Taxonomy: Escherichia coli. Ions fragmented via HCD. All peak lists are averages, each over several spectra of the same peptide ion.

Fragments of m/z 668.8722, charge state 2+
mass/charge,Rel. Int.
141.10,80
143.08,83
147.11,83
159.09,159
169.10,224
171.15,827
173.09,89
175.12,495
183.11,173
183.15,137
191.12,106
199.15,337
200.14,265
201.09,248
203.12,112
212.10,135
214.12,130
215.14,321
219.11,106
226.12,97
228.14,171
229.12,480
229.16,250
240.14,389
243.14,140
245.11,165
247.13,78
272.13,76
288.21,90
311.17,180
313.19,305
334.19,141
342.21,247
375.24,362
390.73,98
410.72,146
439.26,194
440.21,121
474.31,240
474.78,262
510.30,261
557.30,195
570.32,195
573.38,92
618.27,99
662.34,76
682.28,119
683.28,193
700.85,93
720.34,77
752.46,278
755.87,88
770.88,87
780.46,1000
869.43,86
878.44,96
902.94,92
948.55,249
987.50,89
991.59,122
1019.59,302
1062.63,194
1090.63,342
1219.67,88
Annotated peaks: imm(W) = 159.09 | internal-AAA = 214.12 | internal-LGG = 228.14 | y2-H2O+ = 229.12 | internal-PAA = 240.14 | y2+ = 247.13 | internal-AAE = 272.13 | internal-PAAA = 311.17 | b6++ = 334.19 | b7++ = 390.73 | b8++ = 439.26 | internal-PAAAE = 440.21 | b9++ = 474.78 | b10++ = 510.30 | y6+ = 557.30 | b5+ = 570.32 | a7+ = 752.46 | b7+ = 780.46 | b9+ = 948.55 | a10+ = 991.59 | b10+ = 1019.59 | a11+ = 1062.63 | b11+ = 1090.63 | b12+ = 1219.67
Putative peptide: RLGGWPLPAAAEV
Confidence: near certain, 99%
Molecular formula: C62H97N17O16; Calculated monoisotopic mass: 1335.7299 Da; Matched intensity: 44%; Bonds covered: 8 of 12; Stretches of unproven order: R1-W5